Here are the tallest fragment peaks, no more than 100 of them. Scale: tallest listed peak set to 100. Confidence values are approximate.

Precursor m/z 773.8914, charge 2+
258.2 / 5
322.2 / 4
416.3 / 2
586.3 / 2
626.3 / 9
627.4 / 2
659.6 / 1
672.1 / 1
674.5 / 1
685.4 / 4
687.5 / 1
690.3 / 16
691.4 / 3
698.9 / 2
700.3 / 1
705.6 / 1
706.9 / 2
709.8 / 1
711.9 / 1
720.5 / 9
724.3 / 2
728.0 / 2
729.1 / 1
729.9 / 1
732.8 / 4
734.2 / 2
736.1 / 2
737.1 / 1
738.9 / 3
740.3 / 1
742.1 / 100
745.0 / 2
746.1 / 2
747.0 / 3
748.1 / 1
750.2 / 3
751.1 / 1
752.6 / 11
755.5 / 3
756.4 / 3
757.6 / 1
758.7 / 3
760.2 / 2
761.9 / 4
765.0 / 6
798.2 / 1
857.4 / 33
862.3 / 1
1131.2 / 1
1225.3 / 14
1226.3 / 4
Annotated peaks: 322.2: y(2), 586.3: b(4), 685.4: b(5), 690.3: y(6), 691.4: y(6) isotope, 724.3: b(6)-H2O, 765.0: prec-H2O^2+, 857.4: b(7)
Peptide call: [TMT6plex]-GEGLVGDGPVDM[Oxidation]R (confidence 0.99)
Elemental formula: C61[13C]4H108N17[15N]O23S
Theoretical neutral mass: 1545.7660 Da
Precursor error: +1.5 ppm
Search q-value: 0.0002
From protein: Transcriptional repressor p66-alpha (GATAD2A, Q86YP4)
Species: Homo sapiens
Observed mass: 1545.768 Da

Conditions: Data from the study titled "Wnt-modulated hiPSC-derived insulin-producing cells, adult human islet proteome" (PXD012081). This sample is of Homo sapiens origin. Sample conditions: run type: fraction series; material: hiPSC-derived pancreatic endocrine cells and adult pancreatic islets (mixed in TMT pool); extract: basic pH reversed-phase peptide fraction. The proteins underwent trypsin digestion. Note that the data were acquired on Orbitrap Fusion with CID fragmentation. The fragment scans are low resolution (about ±0.5 m/z).